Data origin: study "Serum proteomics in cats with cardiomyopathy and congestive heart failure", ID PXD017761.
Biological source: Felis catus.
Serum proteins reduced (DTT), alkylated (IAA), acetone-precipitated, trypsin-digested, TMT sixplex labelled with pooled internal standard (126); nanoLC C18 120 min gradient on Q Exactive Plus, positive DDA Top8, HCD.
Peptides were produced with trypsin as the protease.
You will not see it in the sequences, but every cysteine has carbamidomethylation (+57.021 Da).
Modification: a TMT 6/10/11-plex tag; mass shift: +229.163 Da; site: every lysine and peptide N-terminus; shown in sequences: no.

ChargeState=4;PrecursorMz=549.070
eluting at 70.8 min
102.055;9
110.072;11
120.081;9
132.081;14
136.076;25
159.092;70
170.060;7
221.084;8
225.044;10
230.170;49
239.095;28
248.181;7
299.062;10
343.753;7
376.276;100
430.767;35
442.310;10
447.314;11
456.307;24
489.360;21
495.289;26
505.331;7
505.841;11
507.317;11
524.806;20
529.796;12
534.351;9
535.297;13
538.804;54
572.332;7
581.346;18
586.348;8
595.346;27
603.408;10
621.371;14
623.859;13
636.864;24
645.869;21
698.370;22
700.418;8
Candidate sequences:
- KSADESLTWNNLK	high
From protein: Serotransferrin (TF, A0ABI7XZV6); Protein positions: 459-471; Organism: Felis catus; Observed mass: 2192.251 Da; Order not shown by the fragments: K1-D4, W9-N10
Ions assigned: 102.055: imm(E); 159.092: imm(W); 230.170: cleaved tag; 376.276: y1; 430.767: b4^2; 489.360: y2; 495.289: b5^2; 529.796: b6-H2O^2; 538.804: b6^2; 595.346: b7^2; 603.408: y3; 636.864: b8-H2O^2; 645.869: b8^2; 700.418: y4-NH3